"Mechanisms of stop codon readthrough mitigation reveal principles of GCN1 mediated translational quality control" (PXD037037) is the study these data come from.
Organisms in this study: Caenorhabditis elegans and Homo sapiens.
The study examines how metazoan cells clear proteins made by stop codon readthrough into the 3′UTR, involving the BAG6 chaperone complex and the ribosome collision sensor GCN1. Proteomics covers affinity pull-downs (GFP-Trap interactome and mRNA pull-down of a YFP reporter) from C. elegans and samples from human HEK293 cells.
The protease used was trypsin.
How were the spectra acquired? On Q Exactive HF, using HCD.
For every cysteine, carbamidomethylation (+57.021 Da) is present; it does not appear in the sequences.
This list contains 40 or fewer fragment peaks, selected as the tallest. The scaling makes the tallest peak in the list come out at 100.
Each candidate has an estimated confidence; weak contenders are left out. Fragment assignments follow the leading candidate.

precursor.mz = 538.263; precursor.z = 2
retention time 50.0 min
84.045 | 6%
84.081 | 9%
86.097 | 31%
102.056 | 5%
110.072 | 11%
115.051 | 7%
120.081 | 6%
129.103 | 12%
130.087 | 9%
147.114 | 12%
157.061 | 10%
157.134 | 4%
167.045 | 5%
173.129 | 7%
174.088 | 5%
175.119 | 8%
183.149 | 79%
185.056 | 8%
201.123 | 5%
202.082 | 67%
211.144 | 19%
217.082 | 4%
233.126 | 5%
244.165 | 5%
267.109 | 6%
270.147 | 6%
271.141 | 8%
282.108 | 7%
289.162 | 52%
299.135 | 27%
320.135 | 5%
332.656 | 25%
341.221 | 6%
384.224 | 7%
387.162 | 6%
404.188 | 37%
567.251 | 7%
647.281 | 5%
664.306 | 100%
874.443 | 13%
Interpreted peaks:
175.119,y_1
289.162,y_3
404.188,y_4
567.251,y_5
664.306,y_6
332.656,y_6^2+
874.443,y_8
202.082,b_2
299.135,b_3
387.162,y_4-NH3
647.281,y_6-NH3
185.056,b_2-NH3
282.108,b_3-NH3
174.088,a_2
271.141,a_3
115.051,int GG
183.149,int PI-CO
211.144,int PI
86.097,imm. L/I
Peptide: SNPIPYN(deam)GGR
P(correct): 0.98
Modifications: deamidation on N7 | Explained intensity: 78% | Protein: Protein disulfide-isomerase (pdi-3, G5ED07) | Position in protein: 447-456